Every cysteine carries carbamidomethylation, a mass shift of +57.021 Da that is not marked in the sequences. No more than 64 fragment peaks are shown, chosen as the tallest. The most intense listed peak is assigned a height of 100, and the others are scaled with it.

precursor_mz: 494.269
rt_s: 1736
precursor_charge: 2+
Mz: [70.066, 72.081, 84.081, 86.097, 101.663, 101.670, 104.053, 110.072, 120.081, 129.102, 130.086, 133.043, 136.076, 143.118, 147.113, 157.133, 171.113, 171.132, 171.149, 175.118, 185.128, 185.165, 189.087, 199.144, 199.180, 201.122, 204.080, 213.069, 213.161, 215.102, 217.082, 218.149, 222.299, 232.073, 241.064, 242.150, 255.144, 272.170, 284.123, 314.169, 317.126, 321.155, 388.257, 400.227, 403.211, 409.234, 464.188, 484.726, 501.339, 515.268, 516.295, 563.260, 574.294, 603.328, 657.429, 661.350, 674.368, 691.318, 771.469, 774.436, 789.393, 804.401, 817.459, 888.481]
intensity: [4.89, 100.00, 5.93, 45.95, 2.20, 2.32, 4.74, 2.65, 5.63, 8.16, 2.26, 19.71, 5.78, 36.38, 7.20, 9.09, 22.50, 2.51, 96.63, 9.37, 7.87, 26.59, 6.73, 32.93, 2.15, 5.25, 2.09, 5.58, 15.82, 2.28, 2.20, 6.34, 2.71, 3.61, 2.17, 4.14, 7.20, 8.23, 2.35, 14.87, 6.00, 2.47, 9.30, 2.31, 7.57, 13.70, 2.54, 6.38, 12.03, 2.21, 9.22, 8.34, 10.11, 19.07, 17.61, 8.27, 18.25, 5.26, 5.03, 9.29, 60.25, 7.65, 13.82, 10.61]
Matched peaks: [(72.081, "imm V"), (171.149, "a2"), (789.393, "y7"), (86.097, "imm L/I"), (199.144, "b2"), (603.328, "y5"), (674.368, "y6"), (314.169, "b3"), (175.118, "y1"), (516.295, "y4"), (272.170, "y2"), (403.211, "y3"), (255.144, "y2-NH3"), (201.122, "internal SI"), (70.066, "imm P"), (104.053, "imm M"), (215.102, "internal VD")]
Proposed sequence: VVDASIMPR
Reliability: 99%
Formula: C42H74N12O13S | Calculated monoisotopic mass: 986.5219 Da | From protein: Glucose-methanol-choline oxidoreductase N-terminal domain-containing protein (PSYICH_LOCUS8905, A0A9P0CX51)
Looks chimeric with: VACGVIGLAK (2+, m/z 494.29): y1 147.113, b2 171.113, y2 218.149, y4 388.257, y5 501.339, y7 657.429, y8 817.459

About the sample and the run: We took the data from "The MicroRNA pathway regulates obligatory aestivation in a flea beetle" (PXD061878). The sample was obtained from Psylliodes chrysocephalus. The sample: material: whole body, adult females (pool of 4). Digestion: trypsin. Acquisition details: instrument Q Exactive, fragmentation HCD.